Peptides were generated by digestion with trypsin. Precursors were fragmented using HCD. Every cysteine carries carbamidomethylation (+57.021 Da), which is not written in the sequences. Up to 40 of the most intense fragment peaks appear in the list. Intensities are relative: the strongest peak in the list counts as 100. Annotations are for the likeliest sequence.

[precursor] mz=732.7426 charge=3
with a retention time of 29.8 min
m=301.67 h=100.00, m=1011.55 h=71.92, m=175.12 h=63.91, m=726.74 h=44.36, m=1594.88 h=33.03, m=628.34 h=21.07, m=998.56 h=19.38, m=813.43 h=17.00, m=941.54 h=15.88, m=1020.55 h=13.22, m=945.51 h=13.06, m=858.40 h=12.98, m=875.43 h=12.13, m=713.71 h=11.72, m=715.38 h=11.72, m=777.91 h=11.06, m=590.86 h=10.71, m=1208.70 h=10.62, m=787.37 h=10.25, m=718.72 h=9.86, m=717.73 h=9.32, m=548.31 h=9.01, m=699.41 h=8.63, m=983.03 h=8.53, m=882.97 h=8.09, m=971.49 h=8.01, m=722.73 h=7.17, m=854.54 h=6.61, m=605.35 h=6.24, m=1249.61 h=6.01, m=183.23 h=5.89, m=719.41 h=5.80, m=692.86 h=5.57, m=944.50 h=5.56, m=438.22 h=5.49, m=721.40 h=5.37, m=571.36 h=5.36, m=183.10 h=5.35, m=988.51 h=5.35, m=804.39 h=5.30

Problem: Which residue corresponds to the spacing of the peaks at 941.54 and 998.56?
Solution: Observed difference: 57.02. Matching residue: glycine (G). Residue mass: 57.02.

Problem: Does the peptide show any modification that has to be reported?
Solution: No, nothing to report.

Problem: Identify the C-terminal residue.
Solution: Arginine, symbol R.

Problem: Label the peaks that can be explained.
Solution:
m/z 175.12: y1
m/z 301.67: y5(2+)
m/z 438.22: y8(2+)
m/z 548.31: b11(2+)
m/z 571.36: b5
m/z 628.34: y12(2+)
m/z 692.86: y13(2+)
m/z 699.41: b7
m/z 726.74: precursor-18(3+)
m/z 777.91: y15(2+)
m/z 787.37: y7-17
m/z 804.39: y7
m/z 813.43: y16(2+)
m/z 858.40: y8-17
m/z 875.43: y8
m/z 882.97: y17-17(2+)
m/z 941.54: b9
m/z 971.49: y9-17
m/z 983.03: y19-17(2+)
m/z 988.51: y9
m/z 998.56: b10
m/z 1011.55: b20(2+)
m/z 1208.70: b12
m/z 1594.88: b16

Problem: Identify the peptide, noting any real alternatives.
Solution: LTSLRAGIEGPLLASDVGRDR
How sure: 0.99
Other possibilities: none